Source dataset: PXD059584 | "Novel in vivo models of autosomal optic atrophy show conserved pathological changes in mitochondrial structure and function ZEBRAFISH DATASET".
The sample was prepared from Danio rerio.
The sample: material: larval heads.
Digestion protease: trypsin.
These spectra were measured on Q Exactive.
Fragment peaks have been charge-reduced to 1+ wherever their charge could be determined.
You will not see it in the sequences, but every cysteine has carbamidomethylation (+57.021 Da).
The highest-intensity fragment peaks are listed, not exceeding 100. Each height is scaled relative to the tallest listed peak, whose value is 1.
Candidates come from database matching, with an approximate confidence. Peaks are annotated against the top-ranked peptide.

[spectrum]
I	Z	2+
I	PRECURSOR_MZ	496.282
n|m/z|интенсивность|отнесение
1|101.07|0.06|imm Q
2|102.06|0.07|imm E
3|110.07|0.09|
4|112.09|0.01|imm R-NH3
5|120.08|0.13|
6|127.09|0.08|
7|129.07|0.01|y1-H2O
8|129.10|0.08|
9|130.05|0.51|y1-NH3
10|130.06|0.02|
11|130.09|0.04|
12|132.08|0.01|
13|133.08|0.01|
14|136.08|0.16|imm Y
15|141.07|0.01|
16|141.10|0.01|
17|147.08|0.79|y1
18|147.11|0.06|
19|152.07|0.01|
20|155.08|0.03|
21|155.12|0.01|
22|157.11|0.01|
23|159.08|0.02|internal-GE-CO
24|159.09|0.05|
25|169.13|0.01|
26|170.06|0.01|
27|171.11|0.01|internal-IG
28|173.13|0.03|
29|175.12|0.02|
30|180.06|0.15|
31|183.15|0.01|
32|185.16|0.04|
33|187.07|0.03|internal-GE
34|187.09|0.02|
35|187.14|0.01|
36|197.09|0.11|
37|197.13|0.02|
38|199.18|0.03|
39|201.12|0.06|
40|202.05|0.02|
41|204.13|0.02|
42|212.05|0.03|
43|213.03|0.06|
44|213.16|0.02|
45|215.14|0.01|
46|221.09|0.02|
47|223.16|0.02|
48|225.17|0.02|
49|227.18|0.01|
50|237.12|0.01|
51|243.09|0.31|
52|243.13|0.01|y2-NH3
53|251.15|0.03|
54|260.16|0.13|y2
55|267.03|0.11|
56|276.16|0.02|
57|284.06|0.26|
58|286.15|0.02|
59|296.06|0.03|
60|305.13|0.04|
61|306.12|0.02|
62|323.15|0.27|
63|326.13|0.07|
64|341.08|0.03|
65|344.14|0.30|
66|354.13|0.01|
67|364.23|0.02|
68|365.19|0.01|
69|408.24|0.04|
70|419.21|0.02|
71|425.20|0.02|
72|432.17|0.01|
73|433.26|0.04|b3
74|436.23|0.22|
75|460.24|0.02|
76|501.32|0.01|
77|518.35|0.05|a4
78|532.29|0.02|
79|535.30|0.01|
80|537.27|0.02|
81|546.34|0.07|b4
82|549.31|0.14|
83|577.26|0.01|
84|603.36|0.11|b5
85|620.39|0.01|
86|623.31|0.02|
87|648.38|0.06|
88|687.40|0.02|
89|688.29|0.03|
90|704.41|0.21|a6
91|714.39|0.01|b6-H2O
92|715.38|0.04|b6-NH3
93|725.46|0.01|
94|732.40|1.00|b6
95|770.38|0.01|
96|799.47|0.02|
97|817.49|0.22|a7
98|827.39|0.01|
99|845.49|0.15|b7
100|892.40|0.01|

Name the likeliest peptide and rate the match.
* RLYIGEIQ [99%]